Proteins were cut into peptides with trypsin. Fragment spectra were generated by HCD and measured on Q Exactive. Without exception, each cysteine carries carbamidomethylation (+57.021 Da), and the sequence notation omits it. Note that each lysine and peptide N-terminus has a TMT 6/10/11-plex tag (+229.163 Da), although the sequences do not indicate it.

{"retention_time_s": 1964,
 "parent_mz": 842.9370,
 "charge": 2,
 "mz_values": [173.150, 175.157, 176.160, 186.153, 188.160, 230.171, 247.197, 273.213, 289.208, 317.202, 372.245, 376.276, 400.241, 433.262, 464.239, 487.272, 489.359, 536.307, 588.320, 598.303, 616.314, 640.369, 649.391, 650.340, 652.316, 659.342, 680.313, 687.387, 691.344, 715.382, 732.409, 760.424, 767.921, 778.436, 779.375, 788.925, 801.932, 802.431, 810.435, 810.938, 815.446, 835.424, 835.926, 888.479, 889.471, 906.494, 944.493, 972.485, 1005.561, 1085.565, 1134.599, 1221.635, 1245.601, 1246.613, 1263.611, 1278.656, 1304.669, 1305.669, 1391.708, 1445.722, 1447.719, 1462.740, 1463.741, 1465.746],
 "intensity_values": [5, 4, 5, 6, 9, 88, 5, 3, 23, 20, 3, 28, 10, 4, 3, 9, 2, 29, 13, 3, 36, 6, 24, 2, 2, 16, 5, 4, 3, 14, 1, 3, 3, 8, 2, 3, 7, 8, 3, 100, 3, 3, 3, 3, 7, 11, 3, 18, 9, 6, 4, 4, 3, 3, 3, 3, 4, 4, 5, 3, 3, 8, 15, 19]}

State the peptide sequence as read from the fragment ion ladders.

The neutral mass of the precursor (m/z 842.9370, 2+) is 1683.859 Da.

From a start of water plus a proton (19.018), the y ions read from the C-terminal end:
y1 376.276: +357.258 = K(+229.16)
y2 536.307: +160.031 = C(+57.02)
y3 649.391: +113.084 = L/I
y4 778.436: +129.045 = E
y5 906.494: +128.058 = Q
y6 1005.561: +99.067 = V
y7 1134.599: +129.038 = E
y8 1221.635: +87.036 = S
The last y ion falls 463.23 short of MH+, which corresponds to possibly M(+15.99) + S, after taking off the terminal +229.16 (order not shown)

The b series is read from the N-terminus and starts from a proton (1.007):
b1 317.202: +316.195 = S with the terminal +229.16
b2 464.239: +147.037 = M(+15.99)
b4 680.313: +216.074 = possibly D + T, or E + S (order not shown)
b5 779.375: +99.062 = V

So the match is SM(+15.99)SEVQELCK, and its mass works out to 1683.858 Da. Telling L from I takes more than these masses.

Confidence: very high, 99%
Peak assignments: {"whole tag": 230.17, "a1": 289.21, "b1": 317.20, "y1": 376.28, "b2-CH4SO": 400.24, "b2": 464.24, "b3-CH4SO": 487.27, "y2": 536.31, "b4-CH4SO": 616.31, "y3": 649.39, "a4": 652.32, "b4": 680.31, "b5-CH4SO": 715.38, "y4-H2O": 760.42, "y4": 778.44, "b5": 779.38, "prec-CH4SO²⁺": 810.94, "y5-H2O": 888.48, "y5-NH3": 889.47, "y5": 906.49, "b7-CH4SO": 972.49, "y6": 1005.56, "b8-CH4SO": 1085.57, "y7": 1134.60, "y8": 1221.64, "b9-CH4SO": 1245.60, "b9-CH4SO+i": 1246.61, "y9-CH4SO": 1304.67, "y9-CH4SO+i": 1305.67}